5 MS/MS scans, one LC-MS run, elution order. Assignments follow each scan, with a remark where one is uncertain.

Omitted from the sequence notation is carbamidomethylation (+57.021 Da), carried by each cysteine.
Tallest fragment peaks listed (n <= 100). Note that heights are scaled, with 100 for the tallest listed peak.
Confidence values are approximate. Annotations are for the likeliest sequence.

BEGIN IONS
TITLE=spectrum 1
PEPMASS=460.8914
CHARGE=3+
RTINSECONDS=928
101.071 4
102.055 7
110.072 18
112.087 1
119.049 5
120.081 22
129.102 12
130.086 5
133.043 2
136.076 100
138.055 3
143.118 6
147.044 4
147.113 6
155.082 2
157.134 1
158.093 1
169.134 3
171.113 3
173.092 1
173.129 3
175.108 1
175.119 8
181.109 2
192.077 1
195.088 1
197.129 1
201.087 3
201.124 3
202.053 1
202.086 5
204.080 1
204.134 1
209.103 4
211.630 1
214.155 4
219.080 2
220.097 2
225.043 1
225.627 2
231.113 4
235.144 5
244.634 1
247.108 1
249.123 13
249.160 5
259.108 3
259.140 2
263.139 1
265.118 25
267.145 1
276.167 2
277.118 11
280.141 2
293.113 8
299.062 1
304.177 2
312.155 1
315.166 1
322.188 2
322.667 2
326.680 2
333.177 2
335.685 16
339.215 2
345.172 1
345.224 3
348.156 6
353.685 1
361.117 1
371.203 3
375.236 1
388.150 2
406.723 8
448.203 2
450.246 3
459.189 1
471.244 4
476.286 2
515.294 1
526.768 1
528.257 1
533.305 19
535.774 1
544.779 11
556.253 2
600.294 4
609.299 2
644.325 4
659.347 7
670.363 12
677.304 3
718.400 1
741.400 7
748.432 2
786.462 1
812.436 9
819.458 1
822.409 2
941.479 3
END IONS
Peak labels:
175.119	y1+ +R
276.167	y2+ +T
375.236	y3+ +V
476.286	y4+ +T
533.305	y5+ +G
670.363	y6+ +H
335.685	y6++
741.400	y7+ +A
371.203	y7++
812.436	y8+ +A
406.723	y8++
941.479	y9+ +E
471.244	y9++
544.779	y10++ +F
609.299	y11++ +E
293.113	b2+ +YE
158.093	y1-NH3+
259.140	y2-NH3+
515.294	y5-H2O+
326.680	y6-H2O++
535.774	y10-H2O++
600.294	y11-H2O++
265.118	a2+
173.092	internal EA-CO
173.129	internal TV-CO
181.109	internal AH-CO
195.088	internal HG
201.087	internal EA
201.124	internal TV
209.103	internal AH
249.123	internal EF-CO
259.108	internal EF-H2O
277.118	internal EF
280.141	internal AAH
348.156	internal FEA
102.055	imm. E
110.072	imm. H
112.087	imm. R-NH3
120.081	imm. F
136.076	imm. Y
Best match: YEFEAAHGTVTR (confidence 0.99)
Backbone bonds with an ion: 11 of 11

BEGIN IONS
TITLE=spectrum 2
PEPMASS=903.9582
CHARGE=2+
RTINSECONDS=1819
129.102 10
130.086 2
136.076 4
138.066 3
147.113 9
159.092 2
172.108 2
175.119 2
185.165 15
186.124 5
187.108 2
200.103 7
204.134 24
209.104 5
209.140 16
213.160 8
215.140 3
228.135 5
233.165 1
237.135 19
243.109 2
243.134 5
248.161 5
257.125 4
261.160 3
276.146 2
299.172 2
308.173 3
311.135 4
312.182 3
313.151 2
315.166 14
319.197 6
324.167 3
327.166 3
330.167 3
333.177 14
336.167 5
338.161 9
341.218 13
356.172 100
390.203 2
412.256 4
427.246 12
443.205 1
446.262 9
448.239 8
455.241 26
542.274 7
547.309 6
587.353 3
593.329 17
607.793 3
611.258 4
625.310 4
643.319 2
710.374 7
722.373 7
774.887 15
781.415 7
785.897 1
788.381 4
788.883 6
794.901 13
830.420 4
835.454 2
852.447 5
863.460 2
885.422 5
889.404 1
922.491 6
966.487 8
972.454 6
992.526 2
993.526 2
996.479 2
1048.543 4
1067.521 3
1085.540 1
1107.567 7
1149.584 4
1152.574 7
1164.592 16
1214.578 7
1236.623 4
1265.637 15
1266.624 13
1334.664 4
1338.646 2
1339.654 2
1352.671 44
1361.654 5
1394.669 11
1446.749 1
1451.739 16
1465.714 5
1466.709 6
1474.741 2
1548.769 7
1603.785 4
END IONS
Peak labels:
147.113	y1+ +K
204.134	y2+ +G
333.177	y3+ +E
446.262	y4+ +L
593.329	y5+ +F
722.373	y6+ +E
835.454	y7+ +L
922.491	y8+ +S
993.526	y9+ +A
1107.567	y11+ +GG
1164.592	y12+ +G
1265.637	y13+ +T
1352.671	y14+ +S
1451.739	y15+ +V
794.901	y16++ +H
830.420	y17++ +A
356.172	b3+ +FAH
455.241	b4+ +V
542.274	b5+ +S
643.319	b6+ +T
885.422	b10+
972.454	b11+ +S
1085.540	b12+ +L
1214.578	b13+ +E
607.793	b13++
1361.654	b14+ +F
1474.741	b15+ +L
1603.785	b16+ +E
129.102	y1-H2O+
130.086	y1-NH3+
186.124	y2-H2O+
187.108	y2-NH3+
315.166	y3-H2O+
1334.664	y14-H2O+
785.897	y16-H2O++
338.161	b3-H2O+
625.310	b6-H2O+
1067.521	b12-H2O+
427.246	a4+
209.104	internal AH
209.140	internal HV-CO
215.140	internal LE-CO
233.165	internal FL-CO
237.135	internal HV
243.109	internal GGGA
243.134	internal LE
261.160	internal FL
308.173	internal AHV
324.167	internal HVS
330.167	internal SLE
390.203	internal LEF
Best match: FAHVSTGGGASLEFLEGK (confidence 0.99)
Backbone bonds with an ion: 16 of 17

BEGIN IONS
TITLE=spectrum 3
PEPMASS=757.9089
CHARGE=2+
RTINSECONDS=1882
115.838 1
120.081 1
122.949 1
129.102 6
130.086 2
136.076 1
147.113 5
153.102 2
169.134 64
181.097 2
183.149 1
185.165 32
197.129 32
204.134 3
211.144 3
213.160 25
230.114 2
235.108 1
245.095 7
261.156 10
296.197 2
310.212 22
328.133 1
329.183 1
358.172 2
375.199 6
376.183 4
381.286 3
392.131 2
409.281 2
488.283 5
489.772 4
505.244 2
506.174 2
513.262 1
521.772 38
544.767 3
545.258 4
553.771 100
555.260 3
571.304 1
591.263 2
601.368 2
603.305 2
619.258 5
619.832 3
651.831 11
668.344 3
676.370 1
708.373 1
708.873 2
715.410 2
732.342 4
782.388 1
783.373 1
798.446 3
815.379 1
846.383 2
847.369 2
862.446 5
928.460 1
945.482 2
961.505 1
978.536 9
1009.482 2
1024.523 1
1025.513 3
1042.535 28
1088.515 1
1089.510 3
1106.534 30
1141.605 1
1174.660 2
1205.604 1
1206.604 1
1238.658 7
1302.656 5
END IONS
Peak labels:
147.113	y1+ +K
204.134	y2+ +G
261.156	y3+ +G
375.199	y4+ +N
488.283	y5+ +I
601.368	y6+ +I
715.410	y7+ +N
862.446	y8+ +M[+15.9949]
1009.482	y9+ +M[+15.9949]
505.244	y9++
1106.534	y10+ +P
553.771	y10++
1205.604	y11+ +V
603.305	y11++
1302.656	y12+ +P
651.831	y12++
708.373	y13++ +L
213.160	b2+ +VL
310.212	b3+ +P
409.281	b4+ +V
129.102	y1-H2O+
130.086	y1-NH3+
358.172	y4-NH3+
798.446	y8-CH4SO+
945.482	y9-CH4SO+
1042.535	y10-CH4SO+
1089.510	y10-NH3+
521.772	y10-CH4SO++
545.258	y10-NH3++
1141.605	y11-CH4SO+
571.304	y11-CH4SO++
1238.658	y12-CH4SO+
619.832	y12-CH4SO++
676.370	y13-CH4SO++
782.388	b7-H2O+
185.165	a2+
381.286	a4+
169.134	internal PV-CO
183.149	internal LP-CO
197.129	internal PV
211.144	internal LP
245.095	internal PM[+15.9949]
392.131	internal PM[+15.9949]M[+15.9949]
506.174	internal PM[+15.9949]M[+15.9949]N
619.258	internal PM[+15.9949]M[+15.9949]NI
732.342	internal PM[+15.9949]M[+15.9949]NII
708.873	y13++ isotope
1206.604	y11+ isotope
Best match: VLPVPM[+15.9949]M[+15.9949]NIINGGK (confidence 0.75); else VLPVPM[+15.9949]M[+15.9949]NILNGGK (confidence 0.20)

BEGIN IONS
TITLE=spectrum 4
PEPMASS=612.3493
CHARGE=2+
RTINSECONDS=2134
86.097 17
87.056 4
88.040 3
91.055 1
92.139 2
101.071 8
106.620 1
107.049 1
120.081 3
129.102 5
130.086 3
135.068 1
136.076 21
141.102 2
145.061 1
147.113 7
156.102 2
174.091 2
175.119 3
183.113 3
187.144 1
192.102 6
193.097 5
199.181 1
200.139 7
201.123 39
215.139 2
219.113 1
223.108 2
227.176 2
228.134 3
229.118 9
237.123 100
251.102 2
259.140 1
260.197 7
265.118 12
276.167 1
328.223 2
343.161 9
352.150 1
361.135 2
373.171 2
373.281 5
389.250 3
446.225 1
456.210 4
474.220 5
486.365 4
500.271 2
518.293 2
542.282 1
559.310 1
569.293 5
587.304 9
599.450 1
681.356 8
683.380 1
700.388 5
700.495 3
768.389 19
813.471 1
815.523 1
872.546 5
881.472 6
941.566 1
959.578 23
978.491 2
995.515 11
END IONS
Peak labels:
147.113	y1+ +K
260.197	y2+ +L
373.281	y3+ +I
486.365	y4+ +L
599.450	y5+ +L
700.495	y6+ +T
815.523	y7+ +D
872.546	y8+ +G
959.578	y9+ +S
265.118	b2+ +TY
352.150	b3+ +S
129.102	y1-H2O+
130.086	y1-NH3+
941.566	y9-H2O+
237.123	a2+
145.061	internal SG
187.144	internal TL-CO
199.181	internal LL-CO
215.139	internal TL
223.108	internal YS-CO
227.176	internal LL
251.102	internal YS
328.223	internal TLL
361.135	internal SGDT
86.097	imm. L/I
88.040	imm. D
136.076	imm. Y
Best match: TYSGDTLLILK (confidence 0.99)
Backbone bonds with an ion: 9 of 10
Apparently also in the isolation window: DINLSYELTR [z=2] - y1+ 175.119, b2+ 229.118, y2+ 276.167, b3+ 343.161, y3+ 389.250, y4+ 518.293, y5+ 681.356, y6+ 768.389, y7+ 881.472, y8+ 995.515

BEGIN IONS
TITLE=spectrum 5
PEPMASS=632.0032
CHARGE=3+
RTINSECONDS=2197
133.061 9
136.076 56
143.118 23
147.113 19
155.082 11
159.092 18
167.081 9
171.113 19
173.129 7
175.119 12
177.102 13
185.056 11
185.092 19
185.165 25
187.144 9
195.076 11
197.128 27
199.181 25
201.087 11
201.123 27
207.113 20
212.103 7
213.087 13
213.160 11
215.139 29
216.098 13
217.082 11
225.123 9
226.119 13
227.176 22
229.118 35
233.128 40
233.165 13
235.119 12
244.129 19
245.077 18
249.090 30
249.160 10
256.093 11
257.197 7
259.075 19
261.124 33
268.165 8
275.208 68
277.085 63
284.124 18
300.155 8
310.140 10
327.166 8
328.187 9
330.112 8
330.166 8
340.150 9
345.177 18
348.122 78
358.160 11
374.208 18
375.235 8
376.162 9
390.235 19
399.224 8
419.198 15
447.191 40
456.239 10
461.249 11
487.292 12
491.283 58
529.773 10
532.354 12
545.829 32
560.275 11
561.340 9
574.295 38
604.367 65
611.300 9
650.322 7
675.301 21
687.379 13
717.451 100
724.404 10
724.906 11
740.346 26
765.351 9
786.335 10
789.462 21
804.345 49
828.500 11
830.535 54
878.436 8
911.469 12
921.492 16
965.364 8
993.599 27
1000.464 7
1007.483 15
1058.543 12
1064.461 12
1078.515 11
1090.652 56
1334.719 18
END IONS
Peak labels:
147.113	y1+ +K
275.208	y2+ +K
390.235	y3+ +D
491.283	y4+ +T
604.367	y5+ +I
717.451	y6+ +L
830.535	y7+ +I
993.599	y8+ +Y
1090.652	y9+ +P
545.829	y9++
1334.719	y11+ +DE
724.404	y12++ +L
277.085	b2+ +M[+15.9949]E
348.122	b3+ +A
447.191	b4+ +V
560.275	b5+ +L
675.301	b6+ +D
804.345	b7+ +E
1064.461	b9+ +PY
257.197	y2-H2O+
213.087	b2-CH4SO+
259.075	b2-H2O+
284.124	b3-CH4SO+
330.112	b3-H2O+
611.300	b6-CH4SO+
740.346	b7-CH4SO+
786.335	b7-H2O+
1000.464	b9-CH4SO+
249.090	a2+
419.198	a4+
143.118	internal AV-CO
171.113	internal AV
185.165	internal VL-CO
187.144	internal IT-CO
197.128	internal IT-H2O
199.181	internal IL-CO
201.087	internal EA
201.123	internal LD-CO
213.160	internal VL
215.139	internal IT
217.082	internal TD
227.176	internal IL
229.118	internal LD
233.128	internal PY-CO
244.129	internal DK
245.077	internal DE
261.124	internal PY
300.155	internal EAV
327.166	internal TDK-H2O
328.187	internal VLD
330.166	internal ITD
340.150	internal LDE-H2O
345.177	internal TDK
358.160	internal LDE
374.208	internal PYI
399.224	internal AVLD
487.292	internal PYIL
136.076	imm. Y
724.906	y12++ isotope
Best match: M[+15.9949]EAVLDEPYILITDKK (confidence 0.90); else M[+15.9949]EAVLEDPYILITDKK (confidence 0.05)
Backbone bonds with an ion: 14 of 15

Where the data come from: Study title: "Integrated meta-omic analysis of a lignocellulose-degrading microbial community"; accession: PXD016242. Sample details: organism: SEM1b microbial consortium (Ruminiclostridium thermocellum, Coprothermobacter proteolyticus, Methanothermobacter thermautotrophicus and others); material: cells from culture; medium: spruce cellulose medium; time: 38 h. The proteins underwent trypsin digestion. For these measurements the instrument was Q Exactive and fragmentation was done by HCD.